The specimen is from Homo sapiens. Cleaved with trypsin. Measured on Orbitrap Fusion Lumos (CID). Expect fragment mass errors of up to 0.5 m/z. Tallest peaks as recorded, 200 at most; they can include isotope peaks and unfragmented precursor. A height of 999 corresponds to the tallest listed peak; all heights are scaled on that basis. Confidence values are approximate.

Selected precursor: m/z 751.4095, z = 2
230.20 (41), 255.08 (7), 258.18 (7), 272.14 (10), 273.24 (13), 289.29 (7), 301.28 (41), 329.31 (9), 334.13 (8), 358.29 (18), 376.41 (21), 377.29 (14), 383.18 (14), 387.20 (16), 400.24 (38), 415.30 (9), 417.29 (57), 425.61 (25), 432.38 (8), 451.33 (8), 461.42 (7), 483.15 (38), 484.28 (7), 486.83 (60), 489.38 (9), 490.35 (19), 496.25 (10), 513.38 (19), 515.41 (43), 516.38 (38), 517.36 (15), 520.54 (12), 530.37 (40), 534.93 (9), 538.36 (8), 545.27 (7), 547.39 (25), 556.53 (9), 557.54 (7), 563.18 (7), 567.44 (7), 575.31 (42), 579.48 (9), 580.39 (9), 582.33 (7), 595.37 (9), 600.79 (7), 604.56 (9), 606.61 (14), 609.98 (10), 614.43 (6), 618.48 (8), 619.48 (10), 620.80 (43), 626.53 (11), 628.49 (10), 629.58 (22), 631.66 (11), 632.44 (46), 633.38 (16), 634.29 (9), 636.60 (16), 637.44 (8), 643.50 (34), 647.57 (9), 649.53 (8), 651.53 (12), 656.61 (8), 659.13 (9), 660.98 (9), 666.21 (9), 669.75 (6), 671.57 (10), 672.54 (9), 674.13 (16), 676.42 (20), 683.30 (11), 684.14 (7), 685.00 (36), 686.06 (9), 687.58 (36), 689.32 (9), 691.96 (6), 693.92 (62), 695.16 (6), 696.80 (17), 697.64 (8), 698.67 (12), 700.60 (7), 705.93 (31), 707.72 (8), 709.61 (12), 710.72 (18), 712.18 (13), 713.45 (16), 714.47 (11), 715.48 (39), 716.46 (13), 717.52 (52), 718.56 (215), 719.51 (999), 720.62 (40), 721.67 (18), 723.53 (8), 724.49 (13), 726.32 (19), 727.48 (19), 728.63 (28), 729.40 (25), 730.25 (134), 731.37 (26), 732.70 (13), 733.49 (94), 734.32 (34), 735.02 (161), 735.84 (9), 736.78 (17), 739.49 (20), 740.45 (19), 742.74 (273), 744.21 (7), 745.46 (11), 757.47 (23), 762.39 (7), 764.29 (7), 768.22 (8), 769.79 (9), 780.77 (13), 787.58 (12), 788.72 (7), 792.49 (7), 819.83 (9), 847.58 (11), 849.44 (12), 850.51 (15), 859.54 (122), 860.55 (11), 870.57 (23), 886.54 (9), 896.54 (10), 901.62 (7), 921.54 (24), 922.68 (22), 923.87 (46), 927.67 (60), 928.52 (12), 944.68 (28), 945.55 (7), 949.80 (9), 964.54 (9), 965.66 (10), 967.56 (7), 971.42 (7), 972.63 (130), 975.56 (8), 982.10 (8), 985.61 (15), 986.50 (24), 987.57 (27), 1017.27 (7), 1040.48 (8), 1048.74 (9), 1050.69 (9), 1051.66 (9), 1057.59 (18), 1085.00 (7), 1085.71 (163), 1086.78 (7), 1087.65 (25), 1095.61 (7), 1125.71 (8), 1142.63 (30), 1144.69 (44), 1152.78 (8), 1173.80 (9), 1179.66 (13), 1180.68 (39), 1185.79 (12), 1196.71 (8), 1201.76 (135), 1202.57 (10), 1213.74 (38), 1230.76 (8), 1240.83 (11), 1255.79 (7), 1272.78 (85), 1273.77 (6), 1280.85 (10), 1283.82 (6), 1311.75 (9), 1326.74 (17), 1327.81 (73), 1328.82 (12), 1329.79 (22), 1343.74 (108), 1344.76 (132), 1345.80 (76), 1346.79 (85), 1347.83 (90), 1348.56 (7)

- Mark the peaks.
  y4 = 417.29 | y5 +I = 530.37 | y6 +L = 643.50 | y7 +N = 757.47 | y8 +L = 870.57 | y9 +G = 927.67 | y10 +C(cam) = 1087.65 | y11 +G = 1144.69 | y12 +G = 1201.76 | b1 +(tmt)-A = 301.28 | b4 +GGC(cam) = 575.31 | b5 +G = 632.44 | b7 +LN = 859.54 | b8 +L = 972.63 | b9 +I = 1085.71 | b10 +G = 1142.63 | b11 +A = 1213.74 | b12 +N = 1327.81 | y4-NH3 = 400.24 | y7-H2O = 739.49 | a4 = 547.39 | a6 = 717.52 | a8 = 944.68 | p-H2O^2 = 742.74 | b5 isotope = 633.38 | b7 isotope = 860.55 | y9 isotope = 928.52 | b9 isotope = 1086.78 | y12 isotope = 1202.57 | b12 isotope = 1328.82

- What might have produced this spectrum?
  {"(tmt)-AGGC(cam)GLNLIGANR": "99%"}

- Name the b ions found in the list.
  b1, b4, b5, b7, b8, b9, b10, b11 and b12.

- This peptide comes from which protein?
  DNA repair and recombination protein RAD54-like (RAD54L, Q92698), residues 575 to 587.

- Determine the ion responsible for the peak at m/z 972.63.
  The ion at m/z 972.63 is b8, corresponding to the first 8 residues (AGGCGLNL), charge 1+.